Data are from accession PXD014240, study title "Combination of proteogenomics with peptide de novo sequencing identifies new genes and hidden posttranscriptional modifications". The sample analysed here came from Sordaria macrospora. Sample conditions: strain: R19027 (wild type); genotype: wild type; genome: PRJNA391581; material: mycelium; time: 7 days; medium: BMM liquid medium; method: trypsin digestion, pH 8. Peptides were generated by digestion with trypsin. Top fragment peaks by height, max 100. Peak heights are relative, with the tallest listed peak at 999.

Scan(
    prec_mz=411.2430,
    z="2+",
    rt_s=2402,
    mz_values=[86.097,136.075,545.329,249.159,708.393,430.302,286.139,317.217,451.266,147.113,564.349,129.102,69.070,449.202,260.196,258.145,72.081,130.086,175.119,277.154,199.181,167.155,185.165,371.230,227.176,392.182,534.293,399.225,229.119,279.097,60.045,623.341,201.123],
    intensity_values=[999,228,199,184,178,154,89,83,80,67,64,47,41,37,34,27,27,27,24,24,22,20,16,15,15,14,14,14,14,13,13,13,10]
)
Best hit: IYDLGLK (99%)
Mods: none | Precursor error: +2.4 ppm | Intensity explained: 86% | Cleavages seen: 6 of 6 | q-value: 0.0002 | Protein match: Pre-mRNA-splicing factor RSE1 (SMACR_08834, A0A8S8Z9V9) | Residues whose order the peaks leave open: none
Fragment ions:
y1+	147.113
y2+	260.196
y3+	317.217
y4+	430.302
y5+	545.329
y6+	708.393
b2+	277.154
b3+	392.182
y1-H2O+	129.102
y1-NH3+	130.086
a2+	249.159
int(DL-CO)	201.123
int(DL)	229.119
int(YD)	279.097
int(DLG)	286.139
int(DLGL)	399.225
int(YDLG)	449.202
imm(L/I)	86.097
imm(Y)	136.075
Likely also present: SGLIYLR (2+), giving y1+ 175.119, b3+ 258.145, b4+ 371.230, y3+ 451.266, b5+ 534.293, y4+ 564.349